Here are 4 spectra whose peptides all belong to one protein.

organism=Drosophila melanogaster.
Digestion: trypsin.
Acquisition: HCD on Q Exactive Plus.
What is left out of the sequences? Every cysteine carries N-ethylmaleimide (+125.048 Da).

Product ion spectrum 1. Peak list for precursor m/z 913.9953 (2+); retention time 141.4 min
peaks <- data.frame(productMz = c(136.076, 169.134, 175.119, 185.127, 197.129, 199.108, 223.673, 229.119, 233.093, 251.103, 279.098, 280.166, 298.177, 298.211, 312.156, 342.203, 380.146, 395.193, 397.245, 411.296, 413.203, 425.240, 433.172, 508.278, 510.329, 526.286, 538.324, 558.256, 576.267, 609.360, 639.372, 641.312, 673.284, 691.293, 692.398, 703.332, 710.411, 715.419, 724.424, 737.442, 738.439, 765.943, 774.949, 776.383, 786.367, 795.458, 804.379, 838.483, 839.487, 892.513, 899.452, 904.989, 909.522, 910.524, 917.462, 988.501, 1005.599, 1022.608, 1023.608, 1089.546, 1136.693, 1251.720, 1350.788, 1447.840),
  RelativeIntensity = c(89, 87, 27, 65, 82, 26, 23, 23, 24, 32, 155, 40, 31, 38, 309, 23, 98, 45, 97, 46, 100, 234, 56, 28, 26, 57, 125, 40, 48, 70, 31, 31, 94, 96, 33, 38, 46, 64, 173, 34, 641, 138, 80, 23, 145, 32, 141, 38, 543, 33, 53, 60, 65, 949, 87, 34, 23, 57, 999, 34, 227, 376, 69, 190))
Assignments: 136.08 [immonium Y]; 169.13 [internal PV-CO]; 185.13 [y1]; 197.13 [internal PV]; 199.11 [internal TP]; 229.12 [internal DI]; 251.10 [a2]; 279.10 [b2]; 280.17 [internal TPV-H2O]; 298.18 [internal TPV]; 298.21 [y2]; 312.16 [internal PVD]; 342.20 [internal DII]; 380.15 [b3]; 411.30 [y3]; 413.20 [internal DTPV]; 425.24 [internal PVDI]; 538.32 [internal PVDII]; 558.26 [b5-H2O]; 576.27 [b5]; 609.36 [internal PVDIIA]; 673.28 [b6-H2O]; 691.29 [b6]; 715.42 [y13-H2O++]; 724.42 [y13++]; 738.44 [y6]; 765.94 [y14-H2O++]; 774.95 [y14++]; 776.38 [a7]; 786.37 [b7-H2O]; 804.38 [b7]; 839.49 [y7]; 892.51 [y8-H2O]; 899.45 [b8-H2O]; 904.99 [prec-H2O++]; 910.52 [y8]; 917.46 [b8]; 988.50 [b9]; 1005.60 [y9-H2O]; 1023.61 [y9]; 1089.55 [b10]; 1136.69 [y10]; 1251.72 [y11]; 1350.79 [y12]; 1447.84 [y13]
Proposed peptide: YDTPVDIIATPTEIIR(+10)
Estimated confidence: firm, 99%
Also possible: none

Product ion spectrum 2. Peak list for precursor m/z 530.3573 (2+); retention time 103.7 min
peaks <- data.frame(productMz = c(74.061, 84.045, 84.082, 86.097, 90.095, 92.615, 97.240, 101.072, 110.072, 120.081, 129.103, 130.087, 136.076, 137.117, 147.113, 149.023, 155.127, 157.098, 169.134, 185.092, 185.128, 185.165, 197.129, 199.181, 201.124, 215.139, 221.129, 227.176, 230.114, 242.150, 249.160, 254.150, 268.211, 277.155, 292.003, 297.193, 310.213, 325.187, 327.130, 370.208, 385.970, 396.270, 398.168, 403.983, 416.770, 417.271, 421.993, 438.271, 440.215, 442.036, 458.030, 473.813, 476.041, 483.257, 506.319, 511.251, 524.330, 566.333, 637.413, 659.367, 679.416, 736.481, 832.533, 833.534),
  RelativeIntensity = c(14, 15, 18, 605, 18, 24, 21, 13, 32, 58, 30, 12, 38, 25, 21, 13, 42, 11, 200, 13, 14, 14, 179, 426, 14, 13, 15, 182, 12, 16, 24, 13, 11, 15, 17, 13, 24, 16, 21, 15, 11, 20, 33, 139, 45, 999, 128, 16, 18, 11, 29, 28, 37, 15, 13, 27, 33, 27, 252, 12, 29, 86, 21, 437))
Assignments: 84.05 [immonium Q-NH3]; 86.10 [immonium L/I]; 101.07 [immonium Q]; 137.12 [y1-H2O]; 155.13 [y1]; 169.13 [internal PV-CO]; 197.13 [internal PV]; 199.18 [a2]; 227.18 [b2]; 242.15 [internal LQ]; 268.21 [y2]; 310.21 [internal LPV]; 370.21 [internal LQQ]; 396.27 [y3]; 417.27 [y7++]; 438.27 [internal PVLQ]; 473.81 [y8++]; 506.32 [y4-H2O]; 524.33 [y4]; 566.33 [internal PVLQQ]; 637.41 [y5]; 679.42 [internal PVLQQL]; 736.48 [y6]; 833.53 [y7]
Proposed peptide: ILPVLQQLK(+8)
Estimated confidence: firm, 99%
Also possible: none

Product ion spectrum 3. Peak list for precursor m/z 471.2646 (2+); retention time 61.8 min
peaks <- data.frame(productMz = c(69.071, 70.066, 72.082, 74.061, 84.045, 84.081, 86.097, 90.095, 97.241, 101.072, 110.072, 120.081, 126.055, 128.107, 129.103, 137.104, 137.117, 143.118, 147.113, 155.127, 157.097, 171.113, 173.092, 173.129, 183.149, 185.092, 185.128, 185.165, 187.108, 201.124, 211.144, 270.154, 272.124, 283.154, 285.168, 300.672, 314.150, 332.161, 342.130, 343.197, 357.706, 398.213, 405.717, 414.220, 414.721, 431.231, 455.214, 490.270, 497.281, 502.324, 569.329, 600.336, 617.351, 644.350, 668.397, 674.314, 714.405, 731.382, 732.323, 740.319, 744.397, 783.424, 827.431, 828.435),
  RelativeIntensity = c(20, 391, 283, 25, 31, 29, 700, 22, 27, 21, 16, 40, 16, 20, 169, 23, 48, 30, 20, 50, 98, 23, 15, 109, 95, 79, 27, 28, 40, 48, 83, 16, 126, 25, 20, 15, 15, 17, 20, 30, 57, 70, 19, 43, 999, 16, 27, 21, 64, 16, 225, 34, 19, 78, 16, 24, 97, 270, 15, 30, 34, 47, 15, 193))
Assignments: 70.07 [immonium P]; 72.08 [immonium V]; 86.10 [immonium L/I]; 120.08 [immonium F]; 129.10 [internal VG-CO]; 137.12 [y1-H2O]; 155.13 [y1]; 157.10 [internal VG]; 183.15 [a2]; 185.09 [internal PS]; 211.14 [b2]; 270.15 [y2]; 314.15 [internal PSF-H2O]; 332.16 [internal PSF]; 398.21 [y4]; 405.72 [y8-H2O++]; 414.72 [y8++]; 431.23 [internal PSFV]; 497.28 [y5]; 644.35 [y6]; 731.38 [y7]; 828.44 [y8]
Proposed peptide: IPSFVGADK(+8)
Estimated confidence: firm, 99%
Also possible: none

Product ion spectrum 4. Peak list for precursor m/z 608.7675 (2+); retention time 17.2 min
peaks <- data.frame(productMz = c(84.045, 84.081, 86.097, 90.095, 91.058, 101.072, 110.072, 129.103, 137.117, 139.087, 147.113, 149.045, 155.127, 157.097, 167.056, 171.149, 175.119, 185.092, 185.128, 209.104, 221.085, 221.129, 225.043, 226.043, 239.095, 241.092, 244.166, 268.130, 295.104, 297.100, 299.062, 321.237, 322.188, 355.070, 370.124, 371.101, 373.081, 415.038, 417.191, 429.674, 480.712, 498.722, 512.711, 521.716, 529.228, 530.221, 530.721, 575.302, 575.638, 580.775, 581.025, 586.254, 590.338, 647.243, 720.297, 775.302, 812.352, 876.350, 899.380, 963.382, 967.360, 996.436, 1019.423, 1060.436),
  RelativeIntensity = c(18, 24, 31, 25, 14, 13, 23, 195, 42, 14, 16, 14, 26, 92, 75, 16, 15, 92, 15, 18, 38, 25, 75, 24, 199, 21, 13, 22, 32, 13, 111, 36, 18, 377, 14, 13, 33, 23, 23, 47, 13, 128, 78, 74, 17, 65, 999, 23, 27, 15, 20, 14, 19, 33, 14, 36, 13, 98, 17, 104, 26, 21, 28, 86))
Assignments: 84.05 [immonium Q-NH3]; 101.07 [immonium Q]; 129.10 [a2]; 137.12 [y1-H2O]; 139.09 [b2-H2O]; 155.13 [y1]; 157.10 [b2]; 185.09 [internal PS]; 417.19 [y3]; 429.67 [y7-H2O++]; 498.72 [y9-CH4SO++]; 521.72 [y9-H2O++]; 529.23 [internal PSTQD]; 530.72 [y9++]; 647.24 [y5]; 775.30 [y6]; 812.35 [y7-CH4SO]; 876.35 [y7]; 899.38 [y8-CH4SO]; 963.38 [y8]; 996.44 [y9-CH4SO]; 1060.44 [y9]
Proposed peptide: GVPSTQDDM(ox)DK(+8)
Estimated confidence: firm, 99%
Also possible: none

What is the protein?
LD30155p (lost, Q9VN21).

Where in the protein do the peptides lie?
IPSFVGADK (61-69), YDTPVDIIATPTEIIR (222-237), ILPVLQQLK (260-268), GVPSTQDDMDK (431-441).

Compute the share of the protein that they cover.
45 of 545 residues; coverage 8%.